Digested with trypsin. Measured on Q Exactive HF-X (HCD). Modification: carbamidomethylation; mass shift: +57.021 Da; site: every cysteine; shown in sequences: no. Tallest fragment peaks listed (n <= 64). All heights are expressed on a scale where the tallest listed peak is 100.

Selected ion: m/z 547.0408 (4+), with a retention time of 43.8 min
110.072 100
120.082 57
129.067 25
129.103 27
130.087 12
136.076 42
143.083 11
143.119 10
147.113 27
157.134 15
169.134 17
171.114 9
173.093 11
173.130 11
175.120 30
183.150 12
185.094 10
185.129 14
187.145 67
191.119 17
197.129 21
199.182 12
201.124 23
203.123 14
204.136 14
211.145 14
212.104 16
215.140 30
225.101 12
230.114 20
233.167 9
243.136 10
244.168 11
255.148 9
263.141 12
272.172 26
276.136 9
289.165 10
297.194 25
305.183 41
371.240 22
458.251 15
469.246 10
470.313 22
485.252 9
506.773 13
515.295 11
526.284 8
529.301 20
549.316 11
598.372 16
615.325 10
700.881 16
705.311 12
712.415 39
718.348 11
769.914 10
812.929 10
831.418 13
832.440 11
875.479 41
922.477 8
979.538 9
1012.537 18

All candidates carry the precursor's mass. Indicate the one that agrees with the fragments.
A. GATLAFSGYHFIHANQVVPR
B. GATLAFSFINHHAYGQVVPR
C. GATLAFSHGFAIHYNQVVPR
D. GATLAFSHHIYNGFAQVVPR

Option C, GATLAFSHGFAIHYNQVVPR. Matches among the b and y ions: 9 for A, 8 for B, 13 for C and 9 for D.

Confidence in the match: secure
What each peak is:
m/z 110.07: imm(H)
m/z 120.08: imm(F)
m/z 129.07: b(2)+
m/z 136.08: imm(Y)
m/z 157.13: LA-CO internal
m/z 169.13: VP-CO internal
m/z 173.09: AT internal
m/z 175.12: y(1)+
m/z 185.13: LA internal
m/z 187.15: TL-CO internal
m/z 197.13: VP internal
m/z 212.10: b(3)-H2O+
m/z 215.14: TL internal
m/z 225.10: SH internal
m/z 230.11: b(3)+
m/z 255.15: y(2)-NH3+
m/z 272.17: y(2)+
m/z 276.14: GFA internal
m/z 371.24: y(3)+
m/z 470.31: y(4)+
m/z 485.25: AIHY internal
m/z 506.77: y(8)++
m/z 598.37: y(5)+
m/z 700.88: y(12)++
m/z 712.42: y(6)+
m/z 812.93: y(14)++
m/z 875.48: y(7)+
m/z 1012.54: y(8)+